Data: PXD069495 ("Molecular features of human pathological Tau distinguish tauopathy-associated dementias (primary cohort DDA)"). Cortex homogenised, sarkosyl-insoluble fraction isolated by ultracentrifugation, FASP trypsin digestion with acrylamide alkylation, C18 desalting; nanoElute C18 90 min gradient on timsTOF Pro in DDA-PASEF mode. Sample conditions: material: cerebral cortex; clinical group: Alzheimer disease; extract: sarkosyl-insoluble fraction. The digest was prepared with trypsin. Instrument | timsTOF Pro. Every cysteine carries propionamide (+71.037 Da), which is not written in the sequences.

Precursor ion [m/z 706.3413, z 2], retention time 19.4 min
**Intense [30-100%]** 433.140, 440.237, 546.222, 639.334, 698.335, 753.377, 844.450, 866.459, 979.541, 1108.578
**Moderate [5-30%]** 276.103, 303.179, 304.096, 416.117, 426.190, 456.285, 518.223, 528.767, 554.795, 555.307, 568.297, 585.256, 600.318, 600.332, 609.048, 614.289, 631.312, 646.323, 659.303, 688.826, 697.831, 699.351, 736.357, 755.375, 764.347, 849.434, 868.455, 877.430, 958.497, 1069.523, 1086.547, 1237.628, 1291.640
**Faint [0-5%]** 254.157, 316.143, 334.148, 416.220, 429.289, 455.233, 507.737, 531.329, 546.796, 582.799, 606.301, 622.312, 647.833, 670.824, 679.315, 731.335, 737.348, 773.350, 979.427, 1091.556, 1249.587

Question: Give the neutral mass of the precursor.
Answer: In daltons, 1410.668, from (m/z − 1.00728) × 2.

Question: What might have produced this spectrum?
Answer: CEELLNAQHQR
Assignment confidence: 99%

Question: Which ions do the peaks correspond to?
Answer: [(276.103, "a2"), (303.179, "y2"), (304.096, "b2"), (433.140, "b3"), (440.237, "y3"), (546.222, "b4"), (554.795, "y9++"), (568.297, "y4"), (622.312, "y5-NH3"), (631.312, "a5"), (639.334, "y5"), (659.303, "b5"), (697.831, "precursor-NH3++"), (736.357, "y6-NH3"), (753.377, "y6"), (773.350, "b6"), (849.434, "y7-NH3"), (866.459, "y7"), (979.541, "y8"), (1091.556, "y9-NH3"), (1108.578, "y9"), (1237.628, "y10")]

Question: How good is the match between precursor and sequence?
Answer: The calculated m/z is 706.3410, so the error is +0.5 ppm.